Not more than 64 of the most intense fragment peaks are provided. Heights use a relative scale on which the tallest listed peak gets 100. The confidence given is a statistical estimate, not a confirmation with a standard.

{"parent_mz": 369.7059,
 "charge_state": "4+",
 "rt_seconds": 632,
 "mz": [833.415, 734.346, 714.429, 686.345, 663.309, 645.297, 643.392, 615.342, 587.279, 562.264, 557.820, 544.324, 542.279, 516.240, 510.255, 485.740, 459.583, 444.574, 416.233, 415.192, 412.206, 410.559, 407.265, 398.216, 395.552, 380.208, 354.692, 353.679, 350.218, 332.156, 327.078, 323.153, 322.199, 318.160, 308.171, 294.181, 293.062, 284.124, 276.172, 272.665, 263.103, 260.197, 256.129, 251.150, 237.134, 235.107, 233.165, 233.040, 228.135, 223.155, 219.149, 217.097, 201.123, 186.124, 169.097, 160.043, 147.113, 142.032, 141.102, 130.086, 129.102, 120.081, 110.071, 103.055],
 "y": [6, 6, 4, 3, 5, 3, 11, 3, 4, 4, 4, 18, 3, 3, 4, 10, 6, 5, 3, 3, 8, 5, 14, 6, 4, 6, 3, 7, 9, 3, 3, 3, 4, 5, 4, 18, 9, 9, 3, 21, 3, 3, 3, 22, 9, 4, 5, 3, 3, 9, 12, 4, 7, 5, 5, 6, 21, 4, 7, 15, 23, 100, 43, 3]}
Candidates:
  [Carbamidomethyl]-VFDKNTAVHLFK (40%)
  VFDK[Carbamidomethyl]NTAVHLFK (25%)
  VFD[Carbamidomethyl]KNTAVHLFK (10%)
The peaks do not settle the modification site.
Fragment annotation (first sequence): [(147.113, "y1 +K"), (294.181, "y2 +F"), (407.265, "y3 +L"), (544.324, "y4 +H"), (272.665, "y4^2+"), (643.392, "y5 +V"), (322.199, "y5^2+"), (714.429, "y6 +A"), (833.415, "b7"), (130.086, "y1-NH3"), (129.102, "a1"), (276.172, "a2"), (223.155, "int. HL-CO"), (235.107, "int. FD-CO"), (237.134, "int. VH"), (251.150, "int. HL"), (263.103, "int. FD"), (308.171, "int. AVH"), (350.218, "int. VHL"), (398.216, "int. HLF"), (110.071, "imm. H"), (120.081, "imm. F")]

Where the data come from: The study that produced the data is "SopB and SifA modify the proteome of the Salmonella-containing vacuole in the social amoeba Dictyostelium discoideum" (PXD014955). Species listed for the study: Dictyostelium discoideum and Salmonella enterica subsp. enterica serovar Typhimurium str. 14028S. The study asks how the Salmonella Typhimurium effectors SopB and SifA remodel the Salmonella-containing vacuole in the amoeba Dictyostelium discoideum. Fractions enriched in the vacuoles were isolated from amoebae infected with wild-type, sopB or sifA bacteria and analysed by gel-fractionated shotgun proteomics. The sample: fraction: gel slice 7. Proteins were digested with trypsin. Instrument: Q Exactive; fragmentation: HCD.